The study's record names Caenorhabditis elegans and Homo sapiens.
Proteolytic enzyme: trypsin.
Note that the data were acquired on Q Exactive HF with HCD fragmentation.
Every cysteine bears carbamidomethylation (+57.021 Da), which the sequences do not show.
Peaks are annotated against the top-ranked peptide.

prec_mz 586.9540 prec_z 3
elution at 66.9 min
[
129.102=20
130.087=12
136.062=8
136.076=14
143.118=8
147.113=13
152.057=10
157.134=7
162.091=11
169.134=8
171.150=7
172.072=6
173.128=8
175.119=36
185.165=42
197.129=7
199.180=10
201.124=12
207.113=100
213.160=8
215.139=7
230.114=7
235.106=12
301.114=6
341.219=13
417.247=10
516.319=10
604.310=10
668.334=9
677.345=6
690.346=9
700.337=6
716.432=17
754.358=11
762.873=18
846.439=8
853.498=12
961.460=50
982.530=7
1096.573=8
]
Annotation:
175.119: y1 +R
417.247: y3 +LE
516.319: y4 +V
716.432: y6 +SI
853.498: y7 +H
982.530: y8 +E
1096.573: y9 +N
677.345: y11 2+ +EQ
762.873: y13 2+ +GN
235.106: b2 +SF
604.310: y10-NH3 2+
668.334: y11-H2O 2+
754.358: y13-NH3 2+
207.113: a2
172.072: internal-GN
173.128: internal-SI-CO
185.165: internal-IV-CO
201.124: internal-SI
213.160: internal-IV
301.114: internal-GNE
Peptide candidates:
- SFGNEQNEHSIVLER	0.99
PTMs: none; Formula: C74H115N23O27; Precursor error: +3.9 ppm; Matched intensity: 60%; Bonds covered: 9 of 14; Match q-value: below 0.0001; From protein: F-box domain-containing protein (CELE_T28B11.1, Q22842); Residues: 440-454; Organism: Caenorhabditis elegans; Order not shown by the fragments: S1-F2, G3-N4, E5-Q6, S10-I11, L13-E14